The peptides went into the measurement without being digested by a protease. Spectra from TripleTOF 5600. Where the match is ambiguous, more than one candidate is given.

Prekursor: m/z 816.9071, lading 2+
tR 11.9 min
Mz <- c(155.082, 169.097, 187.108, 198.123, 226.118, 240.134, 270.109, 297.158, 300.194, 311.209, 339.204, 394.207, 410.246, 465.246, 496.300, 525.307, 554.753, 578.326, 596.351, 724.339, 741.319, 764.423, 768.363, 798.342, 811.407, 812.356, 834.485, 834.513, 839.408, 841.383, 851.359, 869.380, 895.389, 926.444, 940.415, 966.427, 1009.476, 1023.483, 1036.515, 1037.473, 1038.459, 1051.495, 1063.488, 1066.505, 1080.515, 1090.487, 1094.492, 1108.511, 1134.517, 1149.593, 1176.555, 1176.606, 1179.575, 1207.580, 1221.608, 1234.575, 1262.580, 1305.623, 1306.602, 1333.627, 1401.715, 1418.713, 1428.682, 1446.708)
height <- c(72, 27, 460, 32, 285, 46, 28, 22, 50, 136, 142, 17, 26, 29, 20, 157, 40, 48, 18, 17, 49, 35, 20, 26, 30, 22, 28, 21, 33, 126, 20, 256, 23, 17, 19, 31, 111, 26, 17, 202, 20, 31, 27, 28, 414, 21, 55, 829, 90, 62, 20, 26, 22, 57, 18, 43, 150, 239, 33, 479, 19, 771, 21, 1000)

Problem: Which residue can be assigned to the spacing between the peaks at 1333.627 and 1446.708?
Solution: Taking the difference yields 113.081, in agreement with leucine or isoleucine (L/I), residue mass 113.084.

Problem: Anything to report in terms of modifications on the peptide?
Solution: None.

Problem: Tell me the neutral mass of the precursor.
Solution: The m/z less the proton mass (1.00728), all multiplied by 2, is 1631.800 Da.

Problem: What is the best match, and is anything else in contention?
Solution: GPDEADRGAPAAPGALPA
Est. probability: 0.99

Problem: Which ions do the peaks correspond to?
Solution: 155.08 -> b2 | 169.10 -> y2-H2O | 187.11 -> y2 | 226.12 -> internal-GAP | 240.13 -> internal-APA | 270.11 -> b3 | 297.16 -> internal-GAPA | 300.19 -> y3 | 339.20 -> internal-PGAL | 465.25 -> internal-PAAPGA | 525.31 -> y6 | 554.75 -> b12²⁺ | 596.35 -> y7 | 741.32 -> b7 | 764.42 -> y9 | 798.34 -> b8 | 841.38 -> a9 | 851.36 -> b9-H2O | 869.38 -> b9 | 966.43 -> b10 | 1009.48 -> a11 | 1037.47 -> b11 | 1080.52 -> a12 | 1090.49 -> b12-H2O | 1108.51 -> b12 | 1262.58 -> b14 | 1305.62 -> a15 | 1333.63 -> b15 | 1418.71 -> a16 | 1428.68 -> b16-H2O | 1446.71 -> b16

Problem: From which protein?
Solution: Lysosomal dipeptide transporter MFSD1 (MFSD1, Q9H3U5), residues 15 to 32.

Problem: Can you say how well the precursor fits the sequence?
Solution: Error in ppm: +5.7 (calculated m/z 816.9025).